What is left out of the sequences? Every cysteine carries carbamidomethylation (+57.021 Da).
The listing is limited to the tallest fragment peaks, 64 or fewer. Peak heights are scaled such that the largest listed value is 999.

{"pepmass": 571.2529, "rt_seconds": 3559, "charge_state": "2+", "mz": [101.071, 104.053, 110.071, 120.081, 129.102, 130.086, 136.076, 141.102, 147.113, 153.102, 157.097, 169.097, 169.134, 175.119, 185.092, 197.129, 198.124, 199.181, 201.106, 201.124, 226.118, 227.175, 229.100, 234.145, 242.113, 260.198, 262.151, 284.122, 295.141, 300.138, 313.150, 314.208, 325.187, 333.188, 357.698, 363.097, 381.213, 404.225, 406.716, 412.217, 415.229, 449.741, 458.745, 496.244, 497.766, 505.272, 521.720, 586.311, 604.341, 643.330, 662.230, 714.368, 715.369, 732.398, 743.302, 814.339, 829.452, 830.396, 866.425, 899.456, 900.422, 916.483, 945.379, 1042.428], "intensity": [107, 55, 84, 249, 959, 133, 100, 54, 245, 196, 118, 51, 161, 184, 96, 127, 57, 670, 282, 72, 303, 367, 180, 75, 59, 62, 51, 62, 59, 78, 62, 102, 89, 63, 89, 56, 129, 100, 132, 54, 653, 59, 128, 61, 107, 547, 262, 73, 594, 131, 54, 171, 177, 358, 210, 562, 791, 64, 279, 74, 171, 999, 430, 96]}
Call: VPMASCDFSK
Assignment confidence: very high, 99%
Alternative assignments: none found
Modified residues: only the fixed ones | Molecular formula: C48H76N12O16S2 | Mass error: -2.7 ppm | Explained intensity: 30% | Cleavages seen: 8 of 9 | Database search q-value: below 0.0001 | Precursor neutral mass: 1140.491 Da | Order not fixed by the main ion series: S5-C6
Fragment assignments: imm. M (104.053), imm. F (120.081), y1-H2O (129.102), y1-NH3 (130.086), y1 (147.113), a2 (169.134), b2 (197.129), y2 (234.145), int(PMA) (300.138), int(SCD) (363.097), y3 (381.213), y4 (496.244), y9++ (521.720), int(PMASCD) (662.230), y6 (743.302), y7 (814.339), y8 (945.379), y9 (1042.428)

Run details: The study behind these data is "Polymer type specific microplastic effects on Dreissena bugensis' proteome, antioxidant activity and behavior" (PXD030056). The origin of the sample is Dreissena rostriformis bugensis. The sample: material: digestive gland. Digest: trypsin. What were the spectra measured on? Q Exactive HF-X.